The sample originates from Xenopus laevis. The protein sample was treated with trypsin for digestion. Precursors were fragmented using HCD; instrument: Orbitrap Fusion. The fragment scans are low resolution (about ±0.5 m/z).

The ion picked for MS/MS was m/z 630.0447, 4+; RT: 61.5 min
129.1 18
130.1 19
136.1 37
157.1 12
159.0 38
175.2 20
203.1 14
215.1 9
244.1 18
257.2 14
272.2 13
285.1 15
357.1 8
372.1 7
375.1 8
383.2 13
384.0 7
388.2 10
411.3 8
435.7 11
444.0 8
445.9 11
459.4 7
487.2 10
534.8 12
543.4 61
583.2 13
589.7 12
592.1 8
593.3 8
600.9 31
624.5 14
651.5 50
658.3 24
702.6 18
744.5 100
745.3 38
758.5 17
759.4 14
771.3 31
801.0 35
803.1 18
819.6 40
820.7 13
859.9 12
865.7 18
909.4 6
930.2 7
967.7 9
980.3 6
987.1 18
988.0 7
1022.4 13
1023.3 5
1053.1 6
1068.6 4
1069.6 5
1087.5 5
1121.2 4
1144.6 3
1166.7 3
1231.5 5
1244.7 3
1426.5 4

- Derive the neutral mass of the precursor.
  Using (m/z − 1.00728) × 4, the mass is 2516.150 Da.

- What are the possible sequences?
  {"VMDQANEEIWTDFRQAAEAHR": "near certain"}

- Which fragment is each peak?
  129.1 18 ?
130.1 19 ?
136.1 37 ?
157.1 12 ?
159.0 38 imm(W)
175.2 20 y1
203.1 14 a2
215.1 9 ?
244.1 18 ?
257.2 14 ?
272.2 13 ?
285.1 15 ?
357.1 8 ?
372.1 7 ?
375.1 8 ?
383.2 13 y3
384.0 7 ?
388.2 10 ?
411.3 8 ?
435.7 11 ?
444.0 8 ?
445.9 11 ?
459.4 7 b8(2+)
487.2 10 ?
534.8 12 ?
543.4 61 y9(2+)
583.2 13 y5
589.7 12 ?
592.1 8 ?
593.3 8 ?
600.9 31 y10(2+)
624.5 14 ?
651.5 50 y11(2+)
658.3 24 ?
702.6 18 ?
744.5 100 y12(2+)
745.3 38 ?
758.5 17 ?
759.4 14 ?
771.3 31 b7-NH3
801.0 35 y13(2+)
803.1 18 ?
819.6 40 ?
820.7 13 ?
859.9 12 ?
865.7 18 y14(2+)
909.4 6 ?
930.2 7 y15(2+)
967.7 9 ?
980.3 6 ?
987.1 18 y16(2+)
988.0 7 ?
1022.4 13 y17(2+)
1023.3 5 ?
1053.1 6 ?
1068.6 4 ?
1069.6 5 ?
1087.5 5 ?
1121.2 4 ?
1144.6 3 ?
1166.7 3 ?
1231.5 5 ?
1244.7 3 ?
1426.5 4 ?

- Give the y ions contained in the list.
  y1, y3, y5, y9, y10, y11, y12, y13, y14, y15, y16 and y17.

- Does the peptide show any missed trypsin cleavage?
  Yes; the enzyme missed 1, after R14.